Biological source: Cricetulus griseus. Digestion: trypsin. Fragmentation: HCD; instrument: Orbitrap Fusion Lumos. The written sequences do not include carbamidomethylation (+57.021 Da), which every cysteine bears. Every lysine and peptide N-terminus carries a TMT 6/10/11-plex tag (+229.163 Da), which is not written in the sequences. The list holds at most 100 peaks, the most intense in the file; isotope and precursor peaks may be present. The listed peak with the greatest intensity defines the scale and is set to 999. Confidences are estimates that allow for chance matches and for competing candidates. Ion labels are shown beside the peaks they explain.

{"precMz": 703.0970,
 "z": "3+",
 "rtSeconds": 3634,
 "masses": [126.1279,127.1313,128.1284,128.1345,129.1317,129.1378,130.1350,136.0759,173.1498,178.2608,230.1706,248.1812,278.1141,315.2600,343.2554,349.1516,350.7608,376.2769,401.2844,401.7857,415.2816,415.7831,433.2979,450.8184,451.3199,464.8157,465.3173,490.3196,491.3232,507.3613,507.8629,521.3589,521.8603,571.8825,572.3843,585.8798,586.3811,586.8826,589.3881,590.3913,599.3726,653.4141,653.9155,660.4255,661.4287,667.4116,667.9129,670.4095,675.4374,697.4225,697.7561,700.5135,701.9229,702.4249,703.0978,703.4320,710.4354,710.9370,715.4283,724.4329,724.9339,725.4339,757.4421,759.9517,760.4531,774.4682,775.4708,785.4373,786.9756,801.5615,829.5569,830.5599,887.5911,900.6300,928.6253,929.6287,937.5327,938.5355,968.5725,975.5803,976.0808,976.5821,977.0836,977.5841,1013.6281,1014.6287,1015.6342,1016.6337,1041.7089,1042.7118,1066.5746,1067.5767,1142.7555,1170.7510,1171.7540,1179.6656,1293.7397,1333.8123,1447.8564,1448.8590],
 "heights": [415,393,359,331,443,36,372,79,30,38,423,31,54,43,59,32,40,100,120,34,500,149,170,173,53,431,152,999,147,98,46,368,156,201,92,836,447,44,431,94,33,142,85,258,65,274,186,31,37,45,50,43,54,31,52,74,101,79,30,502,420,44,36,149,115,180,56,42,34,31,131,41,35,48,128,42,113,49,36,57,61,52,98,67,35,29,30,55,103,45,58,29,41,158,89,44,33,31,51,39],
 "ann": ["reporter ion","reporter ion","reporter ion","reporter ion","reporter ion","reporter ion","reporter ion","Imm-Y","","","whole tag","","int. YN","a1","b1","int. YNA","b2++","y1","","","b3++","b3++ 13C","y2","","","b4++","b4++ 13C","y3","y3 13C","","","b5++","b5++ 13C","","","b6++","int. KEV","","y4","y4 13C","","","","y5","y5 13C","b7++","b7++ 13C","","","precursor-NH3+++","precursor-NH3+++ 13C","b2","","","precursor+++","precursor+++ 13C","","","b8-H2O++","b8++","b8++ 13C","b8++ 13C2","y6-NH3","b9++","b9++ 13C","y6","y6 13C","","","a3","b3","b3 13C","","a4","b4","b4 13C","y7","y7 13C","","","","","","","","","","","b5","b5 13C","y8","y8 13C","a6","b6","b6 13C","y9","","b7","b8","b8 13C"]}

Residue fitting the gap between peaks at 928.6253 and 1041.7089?
For a gap of 113.0836, the match is leucine or isoleucine (L/I), with residue mass 113.0841.

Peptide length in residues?
Length: 13 residues.

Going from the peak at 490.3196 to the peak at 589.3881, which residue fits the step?
The step is 99.0685; valine (V) has residue mass 99.0684 and matches it.

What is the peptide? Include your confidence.
LKEVLEYNAVGGK (99%)